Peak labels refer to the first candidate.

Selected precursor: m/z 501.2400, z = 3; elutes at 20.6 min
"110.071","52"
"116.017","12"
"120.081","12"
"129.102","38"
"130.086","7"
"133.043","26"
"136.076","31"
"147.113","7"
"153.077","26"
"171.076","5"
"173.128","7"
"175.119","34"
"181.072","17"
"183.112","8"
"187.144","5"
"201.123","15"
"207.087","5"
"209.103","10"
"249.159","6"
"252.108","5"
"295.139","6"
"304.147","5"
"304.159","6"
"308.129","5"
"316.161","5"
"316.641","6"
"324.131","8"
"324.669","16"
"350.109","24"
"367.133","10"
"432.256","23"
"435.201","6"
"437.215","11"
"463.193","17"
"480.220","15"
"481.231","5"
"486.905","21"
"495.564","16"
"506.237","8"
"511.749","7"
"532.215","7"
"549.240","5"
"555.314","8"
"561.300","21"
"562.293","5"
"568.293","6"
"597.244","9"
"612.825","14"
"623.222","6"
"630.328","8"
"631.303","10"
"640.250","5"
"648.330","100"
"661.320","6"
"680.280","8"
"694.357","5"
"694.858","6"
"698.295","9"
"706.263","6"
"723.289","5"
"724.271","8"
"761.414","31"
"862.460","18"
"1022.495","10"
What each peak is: 110.07 [imm H]; 133.04 [imm C(cam)]; 153.08 [a1]; 173.13 [int. LS-CO]; 175.12 [y1]; 181.07 [b1]; 183.11 [int. LS-H2O]; 201.12 [int. LS]; 252.11 [b2]; 304.16 [y2]; 324.67 [y5 2+]; 367.13 [b3]; 432.26 [y3]; 480.22 [b4]; 495.56 [p-NH3 3+]; 511.75 [y8 2+]; 561.30 [y4]; 568.29 [y9 2+]; 631.30 [y5-NH3]; 640.25 [b5]; 648.33 [y5]; 661.32 [y11 2+]; 723.29 [b6-H2O]; 761.41 [y6]; 862.46 [y7]; 1022.50 [y8]
Peptide: (carb)-HADIC(cam)TLSEKER
Reliability: 99%
Modifications: carbamylation on the N-terminus and carbamidomethylation on C5; Molecular formula: C60H100N20O23S; Calculated monoisotopic mass: 1500.6991 Da; Precursor mass error: -0.6 ppm; Neutral mass: 1500.698 Da

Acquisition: Material from Homo sapiens was analysed. Urine ultrafiltration separating proteins (retentate, digested) from endogenous peptides (filtrate); each fractionated into pooled fractions (3-5, 6, 7-9); LC-MS/MS on Q Exactive, duplicate injections. The sample: material: urine; clinical group: healthy; extract: protein fraction (ultrafiltration retentate, digested); fraction: fraction 6; method: LC-MS/MS, Q Exactive. Fragmentation type: HCD.